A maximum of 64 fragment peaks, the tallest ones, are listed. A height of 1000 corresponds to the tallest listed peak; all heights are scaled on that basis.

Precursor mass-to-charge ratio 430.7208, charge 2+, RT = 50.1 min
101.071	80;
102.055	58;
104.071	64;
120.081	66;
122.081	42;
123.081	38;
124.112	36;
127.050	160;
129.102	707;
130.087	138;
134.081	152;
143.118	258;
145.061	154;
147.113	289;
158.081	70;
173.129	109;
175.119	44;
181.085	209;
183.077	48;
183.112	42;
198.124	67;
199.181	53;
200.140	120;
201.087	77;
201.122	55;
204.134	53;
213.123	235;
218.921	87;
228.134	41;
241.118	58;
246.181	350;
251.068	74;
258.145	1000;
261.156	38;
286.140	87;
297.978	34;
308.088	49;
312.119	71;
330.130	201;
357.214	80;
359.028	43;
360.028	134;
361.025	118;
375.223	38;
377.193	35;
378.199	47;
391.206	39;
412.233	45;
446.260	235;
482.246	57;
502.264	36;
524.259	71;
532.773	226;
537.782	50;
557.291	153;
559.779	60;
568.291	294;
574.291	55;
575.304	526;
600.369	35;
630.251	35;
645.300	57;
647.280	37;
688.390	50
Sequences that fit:
  [+57.0215]-DLEAEVK, 65%
  D[+57.0215]LEAEVK, 25%
The doubt is over which residue is modified.
Source protein: R3H domain-containing protein 1 (R3HDM1, Q15032) | Residues: 18-24 | Species: Homo sapiens
Assigned peaks (top candidate): imm. E 102.055; y1-H2O+ 129.102; y1-NH3+ 130.087; a1+ 145.061; y1+ 147.113; y2+ 246.181; a2+ 258.145; b2+ 286.140; int(EAE-H2O) 312.119; int(EAE) 330.130; y3-H2O+ 357.214; y3+ 375.223; y4+ 446.260; y5-H2O+ 557.291; y5+ 575.304; y6+ 688.390

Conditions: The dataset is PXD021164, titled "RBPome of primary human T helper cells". Sample organism: Homo sapiens. Enzymatic digestion was performed using trypsin. Acquisition details: instrument Q Exactive HF, fragmentation HCD.